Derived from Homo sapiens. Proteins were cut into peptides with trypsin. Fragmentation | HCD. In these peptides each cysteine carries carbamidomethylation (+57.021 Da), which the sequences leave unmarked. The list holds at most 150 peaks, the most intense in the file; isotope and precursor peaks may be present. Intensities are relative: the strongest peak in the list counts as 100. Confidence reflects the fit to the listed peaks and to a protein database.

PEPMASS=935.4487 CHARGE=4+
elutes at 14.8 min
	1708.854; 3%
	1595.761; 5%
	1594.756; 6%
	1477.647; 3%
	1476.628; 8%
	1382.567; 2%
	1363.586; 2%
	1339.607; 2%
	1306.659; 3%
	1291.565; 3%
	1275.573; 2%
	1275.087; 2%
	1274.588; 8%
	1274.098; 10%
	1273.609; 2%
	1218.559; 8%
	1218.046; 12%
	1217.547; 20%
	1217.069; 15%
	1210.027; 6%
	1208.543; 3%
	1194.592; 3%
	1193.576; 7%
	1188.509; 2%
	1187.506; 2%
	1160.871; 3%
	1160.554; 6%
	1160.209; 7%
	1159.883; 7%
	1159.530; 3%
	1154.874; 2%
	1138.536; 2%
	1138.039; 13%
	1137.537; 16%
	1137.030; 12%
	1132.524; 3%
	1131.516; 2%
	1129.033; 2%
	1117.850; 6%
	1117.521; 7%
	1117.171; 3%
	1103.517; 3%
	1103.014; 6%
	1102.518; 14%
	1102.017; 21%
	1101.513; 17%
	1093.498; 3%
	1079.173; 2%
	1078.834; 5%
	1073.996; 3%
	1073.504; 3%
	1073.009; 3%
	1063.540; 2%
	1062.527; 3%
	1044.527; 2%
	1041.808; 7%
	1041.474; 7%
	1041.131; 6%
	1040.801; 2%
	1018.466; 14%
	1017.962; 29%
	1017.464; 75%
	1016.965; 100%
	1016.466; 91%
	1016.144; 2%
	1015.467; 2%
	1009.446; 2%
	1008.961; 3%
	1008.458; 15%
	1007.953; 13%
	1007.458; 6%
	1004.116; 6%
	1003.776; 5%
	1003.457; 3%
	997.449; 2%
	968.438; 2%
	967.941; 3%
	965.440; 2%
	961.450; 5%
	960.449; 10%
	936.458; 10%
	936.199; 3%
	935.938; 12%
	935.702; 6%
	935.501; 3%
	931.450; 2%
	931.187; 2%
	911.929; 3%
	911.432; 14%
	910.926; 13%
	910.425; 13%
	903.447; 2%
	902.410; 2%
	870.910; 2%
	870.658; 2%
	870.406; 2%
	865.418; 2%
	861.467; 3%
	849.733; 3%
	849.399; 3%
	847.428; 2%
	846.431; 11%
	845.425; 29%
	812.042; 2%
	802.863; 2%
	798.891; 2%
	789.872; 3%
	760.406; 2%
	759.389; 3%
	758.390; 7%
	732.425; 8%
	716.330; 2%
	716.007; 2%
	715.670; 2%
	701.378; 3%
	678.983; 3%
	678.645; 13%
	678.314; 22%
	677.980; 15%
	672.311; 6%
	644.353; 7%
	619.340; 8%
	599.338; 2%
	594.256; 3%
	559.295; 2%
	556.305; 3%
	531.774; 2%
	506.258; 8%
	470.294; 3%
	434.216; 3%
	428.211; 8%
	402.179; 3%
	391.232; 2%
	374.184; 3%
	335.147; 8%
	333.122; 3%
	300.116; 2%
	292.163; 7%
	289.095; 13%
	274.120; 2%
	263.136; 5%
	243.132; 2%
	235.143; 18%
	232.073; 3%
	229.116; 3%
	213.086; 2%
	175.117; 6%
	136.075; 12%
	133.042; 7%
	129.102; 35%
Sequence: VYKDLLENSMLCAGIPDSKKNACNGDSGGPLVCR
Certainty: 0.99
PTMs: only the fixed ones | Formula: C155H256N46O53S4 | Bonds covered: 27 of 33 | Protein match: Kallikrein-7 (KLK7, P49862) | Protein's organism: Homo sapiens | Measured neutral mass: 3737.766 Da | Residues the ladder does not order: V1-Y2, N8-S9, S18-K19, N21-A22, N24-G25, P30-L31
Peak annotations: 1016.965 y19(2+)+i, 1016.466 y19(2+), 1017.464 y19(2+)+2i, 1017.962 y19(2+)+3i, 845.425 y8, 678.314 y19(3+)+i, 1102.017 y21(2+)+i, 235.143 a2, 1101.513 y21(2+), 1137.537 y22(2+)+i, 1217.069 y23(2+), 677.980 y19(3+), 1008.458 y19-NH3(2+)+i, 911.432 y17(2+)+2i, 1102.518 y21(2+)+2i, 1007.953 y19-NH3(2+), 910.926 y17(2+)+i, 1138.039 y22(2+)+2i, 910.425 y17(2+), 678.645 y19(3+)+2i, 289.095 CAG internal, 1137.030 y22(2+), 136.075 Imm-Y, 846.431 y8+i, 960.449 y9, 732.425 b6, 335.147 y2, 506.258 b4, 619.340 b5, 1476.628 y14, 428.211 PDSK internal, 758.390 y7, 1041.808 y29(3+)+3i, 133.042 Imm-C(cam), 1193.576 b10, 292.163 YK internal, 644.353 y5, 1041.474 y29(3+)+2i, 175.117 y1, 1007.458 y19-H2O(2+), 1103.014 y21(2+)+3i, 1594.756 b14, 1041.131 y29(3+)+i, 1595.761 b14+i, 263.136 b2, 961.450 y9+i, 759.389 y7+i, 678.983 y19(3+)+3i, 849.399 y24(3+), 1208.543 y23-NH3(2+), 861.467 b7, 556.305 PDSKK internal, 911.929 y17(2+)+3i, 1306.659 b11, 1073.009 y20(2+), 229.116 DL internal, 1008.961 y19-NH3(2+)+2i, 701.378 y6, 849.733 y24(3+)+i, 434.216 y3, 1132.524 y11+i, 470.294 KDLL internal, 1062.527 b9, 1073.504 y20(2+)+i, 1159.530 y32(3+), 967.941 y18(2+), 402.179 LCAG internal, 333.122 NSM internal, 1291.565 y12, 232.073 CA internal, 1131.516 y11, 274.120 LC internal, 531.774 b9(2+), 1044.527 b9-H2O, 1040.801 y29(3+), 1138.536 y22(2+)+3i, 1273.609 y24(2+), 802.863 y15(2+), 300.116 PDS internal, 213.086 PD internal, 968.438 y18(2+)+i, 1063.540 b9+i, 391.232 b3, 715.670 y20(3+), 716.007 y20(3+)+i, 931.187 parent-NH3(4+), 965.440 b26(3+), 243.132 LE internal, 847.428 y8+2i